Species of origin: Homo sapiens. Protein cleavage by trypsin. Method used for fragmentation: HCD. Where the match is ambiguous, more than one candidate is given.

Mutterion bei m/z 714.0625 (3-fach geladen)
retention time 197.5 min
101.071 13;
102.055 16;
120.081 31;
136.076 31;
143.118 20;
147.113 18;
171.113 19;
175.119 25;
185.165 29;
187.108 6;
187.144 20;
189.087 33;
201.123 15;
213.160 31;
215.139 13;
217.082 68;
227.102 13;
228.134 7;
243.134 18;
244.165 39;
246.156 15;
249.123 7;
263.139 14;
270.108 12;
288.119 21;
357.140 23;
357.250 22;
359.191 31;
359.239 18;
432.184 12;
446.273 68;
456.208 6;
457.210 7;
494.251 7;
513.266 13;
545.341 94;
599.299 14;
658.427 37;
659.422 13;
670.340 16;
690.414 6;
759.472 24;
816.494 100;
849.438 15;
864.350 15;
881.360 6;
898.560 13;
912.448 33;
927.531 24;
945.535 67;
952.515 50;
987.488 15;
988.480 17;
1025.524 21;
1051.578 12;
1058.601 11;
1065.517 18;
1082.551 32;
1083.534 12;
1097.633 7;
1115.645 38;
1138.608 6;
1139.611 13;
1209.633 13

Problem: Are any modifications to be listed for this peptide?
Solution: Modifications to report: none.

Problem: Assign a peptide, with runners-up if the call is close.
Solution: VLEEQAQNLGLEGTLVSLAR, 99%

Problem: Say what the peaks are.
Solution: y1+ +R (175.119), y2+ +A (246.156), y3+ +L (359.239), y4+ +S (446.273), y5+ +V (545.341), y6+ +L (658.427), y7+ +T (759.472), y8+ +G (816.494), y9+ +E (945.535), y11+ +GL (1115.645), b2+ +VL (213.160), b5+ +EEQ (599.299), b6+ +A (670.340), b8+ +QN (912.448), b9+ +L (1025.524), b10+ +G (1082.551), y9-H2O+ (927.531), y11-H2O+ (1097.633), b10-NH3+ (1065.517), a2+ (185.165), internal LG-CO (143.118), internal LG (171.113), internal VS (187.108), internal TL-CO (187.144), internal SL (201.123), internal TL (215.139), internal NL (228.134), internal LE (243.134), internal EGT-H2O (270.108), internal EGT (288.119), Imm-Q (101.071), Imm-E (102.055)

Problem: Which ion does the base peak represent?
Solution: The signal at m/z 816.494 is annotated y8+: the last 8 residues (GTLVSLAR), charge 1+.

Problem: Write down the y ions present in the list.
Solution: y1, y2, y3, y4, y5, y6, y7, y8, y9 and y11.

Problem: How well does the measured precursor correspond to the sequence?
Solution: Calculated m/z 714.0585 implies an error of +5.7 ppm.